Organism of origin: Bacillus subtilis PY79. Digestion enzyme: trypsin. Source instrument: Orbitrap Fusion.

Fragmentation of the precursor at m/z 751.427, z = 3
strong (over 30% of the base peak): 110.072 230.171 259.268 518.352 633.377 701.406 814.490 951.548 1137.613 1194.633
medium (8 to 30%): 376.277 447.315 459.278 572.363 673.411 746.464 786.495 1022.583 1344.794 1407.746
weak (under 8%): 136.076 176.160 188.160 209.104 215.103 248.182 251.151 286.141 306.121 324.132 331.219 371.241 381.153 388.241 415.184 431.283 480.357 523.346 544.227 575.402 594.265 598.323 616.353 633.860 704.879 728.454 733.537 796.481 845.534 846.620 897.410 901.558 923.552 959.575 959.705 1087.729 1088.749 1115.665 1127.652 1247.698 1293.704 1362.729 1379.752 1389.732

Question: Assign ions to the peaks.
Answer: 376.277 (y1 +K(tmt)); 447.315 (y2 +A); 518.352 (y3 +A); 633.377 (y4 +N(deam)); 746.464 (y5 +L); 845.534 (y6 +V); 959.575 (y7 +N); 1115.665 (y9 +GV); 331.219 (b1 +(tmt)-T); 388.241 (b2 +G); 459.278 (b3 +A); 572.363 (b4 +I); 701.406 (b5 +E); 814.490 (b6 +I); 951.548 (b7 +H); 1022.583 (b8 +A); 1137.613 (b9 +D); 1194.633 (b10 +G); 1293.704 (b11 +V); 1407.746 (b12 +N); 616.353 (y4-NH3); 796.481 (b6-H2O); 1389.732 (b12-H2O); 431.283 (a3); 673.411 (a5); 786.495 (a6); 923.552 (a7); 1379.752 (a12); 209.104 (int(HA)); 251.151 (int(IH)); 324.132 (int(HAD)); 381.153 (int(HADG)); 110.072 (immonium H); 230.171 (whole tag)

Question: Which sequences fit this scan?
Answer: (tmt)-TGAIEIHADGVNVLN(deam)AAK(tmt)
Match probability: 0.99

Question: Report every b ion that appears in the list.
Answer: b1, b2, b3, b4, b5, b6, b7, b8, b9, b10, b11 and b12.

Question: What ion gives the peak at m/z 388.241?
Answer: The peak at m/z 388.241 is assigned to b2, which represents the first 2 residues (TG), charge 1+.

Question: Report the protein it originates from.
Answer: Aspartate--tRNA(Asp/Asn) ligase (aspS, O32038), residues 92 to 109.

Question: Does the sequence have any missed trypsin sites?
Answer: No.